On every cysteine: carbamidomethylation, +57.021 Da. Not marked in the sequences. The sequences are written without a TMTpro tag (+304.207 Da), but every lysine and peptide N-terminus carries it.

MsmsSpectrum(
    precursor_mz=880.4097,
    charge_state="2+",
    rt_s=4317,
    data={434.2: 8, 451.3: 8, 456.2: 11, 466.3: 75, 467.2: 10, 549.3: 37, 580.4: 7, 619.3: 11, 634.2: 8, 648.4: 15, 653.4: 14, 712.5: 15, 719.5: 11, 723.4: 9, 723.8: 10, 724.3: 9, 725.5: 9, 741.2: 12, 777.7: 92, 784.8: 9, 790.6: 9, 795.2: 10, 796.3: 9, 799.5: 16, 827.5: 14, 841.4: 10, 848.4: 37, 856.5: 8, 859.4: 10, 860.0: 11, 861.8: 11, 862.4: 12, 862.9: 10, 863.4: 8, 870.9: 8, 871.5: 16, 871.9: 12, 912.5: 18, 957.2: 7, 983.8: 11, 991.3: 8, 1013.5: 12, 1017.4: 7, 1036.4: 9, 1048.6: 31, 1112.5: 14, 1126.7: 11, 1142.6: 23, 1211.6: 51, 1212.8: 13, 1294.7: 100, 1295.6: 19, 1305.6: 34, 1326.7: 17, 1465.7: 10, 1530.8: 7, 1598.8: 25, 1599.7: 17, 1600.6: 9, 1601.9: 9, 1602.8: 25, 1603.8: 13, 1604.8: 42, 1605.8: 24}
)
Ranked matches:
1. EDVAEAEMDGFSR, firm, 99%
Modifications: only the fixed ones
Chemical formula: C67[13C]7H115N17[15N]2O28S
Monoisotopic mass: 1758.8055 Da
Mass error: -0.4 ppm
Explained intensity: 43%
Bond coverage: 8 of 12
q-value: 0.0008
Neutral mass: 1758.805 Da
Fragment matches: 466.3 y4; 712.5 y6; 841.4 y7; 912.5 y8; 1112.5 y10; 1211.6 y11; 1326.7 y12; 434.2 b1; 549.3 b2; 648.4 b3; 719.5 b4; 848.4 b5; 1048.6 b7; 1294.7 b9; 871.5 parent-H2O 2+; 467.2 y4 iso1; 1212.8 y11 iso1; 1295.6 b9 iso1

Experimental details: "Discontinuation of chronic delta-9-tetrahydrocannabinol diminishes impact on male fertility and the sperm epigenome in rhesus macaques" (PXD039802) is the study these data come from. The sample originates from Macaca mulatta. Seminal fluid proteins digested on S-Trap micro with trypsin, labelled with TMTpro 18-plex in two plexes with pooled references; 2D reversed-phase fractionation (20 fractions), 140-min LC, Orbitrap Fusion SPS-MS3. The sample: run type: fraction series; material: seminal fluid; mixed conditions: pre-THC, moderate THC, heavy THC and post-discontinuation samples plus pooled reference. Protein cleavage by trypsin. Instrument for these spectra: Orbitrap Fusion. The fragment scans are low resolution (about ±0.5 m/z).